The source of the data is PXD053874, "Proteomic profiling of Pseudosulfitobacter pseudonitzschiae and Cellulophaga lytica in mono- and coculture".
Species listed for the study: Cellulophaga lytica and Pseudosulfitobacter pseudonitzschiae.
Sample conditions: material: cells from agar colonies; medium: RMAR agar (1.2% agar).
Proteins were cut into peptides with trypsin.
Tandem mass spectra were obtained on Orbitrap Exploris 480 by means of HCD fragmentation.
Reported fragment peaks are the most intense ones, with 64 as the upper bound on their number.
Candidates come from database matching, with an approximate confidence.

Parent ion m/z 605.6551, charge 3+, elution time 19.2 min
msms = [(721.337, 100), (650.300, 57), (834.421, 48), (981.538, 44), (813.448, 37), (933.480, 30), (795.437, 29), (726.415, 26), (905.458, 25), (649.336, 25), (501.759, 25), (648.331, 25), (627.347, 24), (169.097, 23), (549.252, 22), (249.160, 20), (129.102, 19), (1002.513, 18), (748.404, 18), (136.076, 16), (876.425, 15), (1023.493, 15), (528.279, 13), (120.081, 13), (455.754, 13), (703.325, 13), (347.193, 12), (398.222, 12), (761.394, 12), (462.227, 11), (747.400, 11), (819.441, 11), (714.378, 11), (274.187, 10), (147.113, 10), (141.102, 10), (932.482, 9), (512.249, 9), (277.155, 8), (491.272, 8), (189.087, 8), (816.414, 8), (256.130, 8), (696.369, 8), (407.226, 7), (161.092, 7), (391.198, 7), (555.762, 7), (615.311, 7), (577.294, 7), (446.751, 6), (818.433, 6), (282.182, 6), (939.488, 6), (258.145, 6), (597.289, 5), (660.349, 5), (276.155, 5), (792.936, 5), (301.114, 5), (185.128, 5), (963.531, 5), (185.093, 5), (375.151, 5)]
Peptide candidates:
* NGEKVVVSPAIATSDAEK (firm)
Elemental formula: C77H131N21O29
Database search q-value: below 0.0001
Protein match: Peroxidase (Celly_1157, F0RFN7)
Taxon: Cellulophaga lytica
Observed mass: 1813.943 Da
Peak assignments:
ion	m/z
y1-H2O	129.102
int PA-CO	141.102
y1	147.113
int TS-CO	161.092
int PA	169.097
int SP	185.093
int AI	185.128
int TS	189.087
b5-NH3²⁺	256.130
y2-H2O	258.145
y2	276.155
int PAI	282.182
b3	301.114
y3	347.193
int ATSD	375.151
b8-H2O²⁺	398.222
b8²⁺	407.226
b9-H2O²⁺	446.751
b9²⁺	455.754
b10²⁺	491.272
y10²⁺	501.759
b5	528.279
y5	549.252
b6	627.347
y6	650.300
y7-H2O	703.325
y7	721.337
b7	726.415
b16-H2O²⁺	761.394
b8-H2O	795.437
b8	813.448
y8-H2O	816.414
y8	834.421
y9	905.458
b10-H2O	963.531
b10	981.538
y10	1002.513
Further peaks fit a co-eluting peptide: LYNAVASTDVR, charge 2, m/z 604.81; its peaks: y2 274.187, b2 277.155, b3 391.198, y5 577.294, y6 648.331, y7 747.400, y8 818.433, y9 932.482